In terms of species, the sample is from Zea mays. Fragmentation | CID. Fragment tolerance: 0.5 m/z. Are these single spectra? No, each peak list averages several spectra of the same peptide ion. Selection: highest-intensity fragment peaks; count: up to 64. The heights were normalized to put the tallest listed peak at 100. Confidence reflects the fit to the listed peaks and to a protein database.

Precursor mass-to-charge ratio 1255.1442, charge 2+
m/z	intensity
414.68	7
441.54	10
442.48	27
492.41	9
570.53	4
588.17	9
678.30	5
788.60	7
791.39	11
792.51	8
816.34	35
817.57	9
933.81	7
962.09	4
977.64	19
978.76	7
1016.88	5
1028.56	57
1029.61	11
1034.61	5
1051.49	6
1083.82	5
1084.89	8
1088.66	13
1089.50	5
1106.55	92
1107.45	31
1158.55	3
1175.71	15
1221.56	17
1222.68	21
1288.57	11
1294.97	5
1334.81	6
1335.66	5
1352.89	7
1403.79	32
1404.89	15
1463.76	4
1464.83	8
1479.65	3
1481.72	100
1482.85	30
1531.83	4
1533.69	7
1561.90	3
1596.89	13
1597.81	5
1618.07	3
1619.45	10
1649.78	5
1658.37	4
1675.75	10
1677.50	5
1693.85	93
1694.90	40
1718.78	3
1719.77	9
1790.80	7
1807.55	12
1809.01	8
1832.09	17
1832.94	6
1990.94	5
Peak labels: 492.41 (y4) | 678.30 (y5 +W) | 791.39 (y6 +L) | 977.64 (y8 +SV) | 1106.55 (y9 +E) | 1221.56 (y10 +D) | 1334.81 (y11 +L) | 1481.72 (y12 +F) | 1596.89 (y13 +D) | 1693.85 (y14 +P) | 1034.61 (y17^2+ +PYN) | 442.48 (b2 +[+229.1629]-LV) | 816.34 (b5 +PYN) | 1028.56 (b7 +PD) | 1175.71 (b8 +F) | 1288.57 (b9 +L) | 1403.79 (b10 +D) | 1718.78 (b13 +ESV) | 1832.09 (b14 +L) | 1088.66 (y9-H2O) | 1463.76 (y12-H2O) | 1464.83 (y12-NH3) | 1675.75 (y14-H2O) | 1790.80 (y15-NH3) | 1158.55 (b8-NH3) | 788.60 (a5) | 978.76 (y8 isotope) | 1029.61 (b7 isotope) | 1107.45 (y9 isotope) | 1335.66 (y11 isotope) | 1404.89 (b10 isotope) | 1482.85 (y12 isotope) | 1597.81 (y13 isotope) | 1694.90 (y14 isotope) | 1832.94 (b14 isotope)
Assignment: [+229.1629]-LVPYNPDFLDESVLWTESR
Confidence: 99%
Modifications: a TMT 6/10/11-plex tag on the N-terminus
Monoisotopic mass: 2508.2739 Da
Bond coverage: 11 of 18
Residues whose order the peaks leave open: L1-V2, P3-N5, S12-V13, T16-R19